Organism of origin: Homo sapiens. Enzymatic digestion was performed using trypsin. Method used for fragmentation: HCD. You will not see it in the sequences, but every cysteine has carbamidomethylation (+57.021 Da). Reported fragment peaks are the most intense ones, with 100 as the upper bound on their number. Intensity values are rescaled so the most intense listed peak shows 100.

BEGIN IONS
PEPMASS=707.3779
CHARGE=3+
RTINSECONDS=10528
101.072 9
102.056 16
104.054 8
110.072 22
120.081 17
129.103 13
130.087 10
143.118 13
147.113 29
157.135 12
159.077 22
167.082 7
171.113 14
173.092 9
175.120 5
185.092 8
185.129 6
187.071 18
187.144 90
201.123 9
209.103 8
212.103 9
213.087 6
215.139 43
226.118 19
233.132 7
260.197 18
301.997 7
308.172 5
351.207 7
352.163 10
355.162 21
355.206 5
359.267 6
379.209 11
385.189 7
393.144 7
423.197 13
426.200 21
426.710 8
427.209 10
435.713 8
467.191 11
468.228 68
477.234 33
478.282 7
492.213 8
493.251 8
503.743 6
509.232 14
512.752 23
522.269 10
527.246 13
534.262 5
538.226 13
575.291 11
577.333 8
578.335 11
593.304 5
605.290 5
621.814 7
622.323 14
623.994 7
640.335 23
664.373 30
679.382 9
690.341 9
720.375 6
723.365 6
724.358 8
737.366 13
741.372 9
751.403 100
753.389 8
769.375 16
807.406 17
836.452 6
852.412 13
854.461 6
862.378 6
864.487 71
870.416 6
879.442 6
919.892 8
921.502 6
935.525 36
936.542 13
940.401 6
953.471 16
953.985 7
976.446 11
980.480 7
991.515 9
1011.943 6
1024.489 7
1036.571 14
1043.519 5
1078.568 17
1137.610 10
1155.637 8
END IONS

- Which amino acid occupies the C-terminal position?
  K, lysine.

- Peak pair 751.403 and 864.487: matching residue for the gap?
  Spacing 113.084 -> leucine or isoleucine (L/I), residue mass 113.084.

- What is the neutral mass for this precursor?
  Take the m/z, subtract 1.00728, multiply what remains by 3, and you get 2119.112 Da.

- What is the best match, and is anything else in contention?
  TLPQEATIETTAISSSMVIK - 99%

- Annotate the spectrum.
  Imm-Q: 101.072
Imm-E: 102.056
Imm-M: 104.054
y(1)-H2O: 129.103
y(1)-NH3: 130.087
y(1): 147.113
a(2): 187.144
b(2): 215.139
y(2): 260.197
PQE internal: 355.162
y(3): 359.267
SSSM internal: 393.144
PQEA internal: 426.200
PQEAT internal: 527.246
y(5): 577.333
b(6)-H2O: 622.323
b(6): 640.335
y(6): 664.373
b(7)-H2O: 723.365
b(7)-NH3: 724.358
b(7): 741.372
y(7): 751.403
b(8)-H2O: 836.452
b(8): 854.461
y(8): 864.487
y(9): 935.525
y(10): 1036.571
y(11): 1137.610

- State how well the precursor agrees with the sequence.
  A theoretical m/z of 707.3767 puts the error at +1.7 ppm.

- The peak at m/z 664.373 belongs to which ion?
  For m/z 664.373, the assignment is y(6): the last 6 residues (SSMVIK), charge 1+.

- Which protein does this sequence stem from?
  Titin (TTN, Q8WZ42), residues 17491 to 17510.